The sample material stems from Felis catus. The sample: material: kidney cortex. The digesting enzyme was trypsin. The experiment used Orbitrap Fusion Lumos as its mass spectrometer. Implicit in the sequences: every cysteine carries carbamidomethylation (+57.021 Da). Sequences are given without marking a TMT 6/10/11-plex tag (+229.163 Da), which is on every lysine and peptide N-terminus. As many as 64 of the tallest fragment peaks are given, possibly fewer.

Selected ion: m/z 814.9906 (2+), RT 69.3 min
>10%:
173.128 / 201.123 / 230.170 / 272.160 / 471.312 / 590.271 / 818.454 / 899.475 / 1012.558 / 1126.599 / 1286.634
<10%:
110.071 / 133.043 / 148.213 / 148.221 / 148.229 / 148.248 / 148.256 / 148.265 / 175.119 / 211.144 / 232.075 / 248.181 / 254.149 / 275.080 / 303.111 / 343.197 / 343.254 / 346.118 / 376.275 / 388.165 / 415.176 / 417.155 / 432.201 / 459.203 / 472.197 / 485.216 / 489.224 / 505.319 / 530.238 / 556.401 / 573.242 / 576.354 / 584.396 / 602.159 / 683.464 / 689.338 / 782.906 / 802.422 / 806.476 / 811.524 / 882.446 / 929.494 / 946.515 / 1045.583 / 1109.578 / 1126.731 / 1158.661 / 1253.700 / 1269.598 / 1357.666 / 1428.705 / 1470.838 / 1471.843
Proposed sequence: LQLVQGGQAEK
Certainty: very strong
Formula: C66[13C]8H127N17[15N]2O21
Mass error: +0.2 ppm
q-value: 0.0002
Observed mass: 1627.967 Da
Order taken from the database: G6-Q8
Marked peaks:
- tag ion, 230.170
- y6, 818.454
- b2, 471.312
- b1, 343.254
- b3, 584.396
- y1, 376.275
- b4, 683.464
- p-NH3++, 806.476
- y7, 946.515
- y8, 1045.583
- b5, 811.524
- y9, 1158.661
- y7-NH3, 929.494
- b10, 1253.700
- y3, 576.354
- a3, 556.401
- y2, 505.319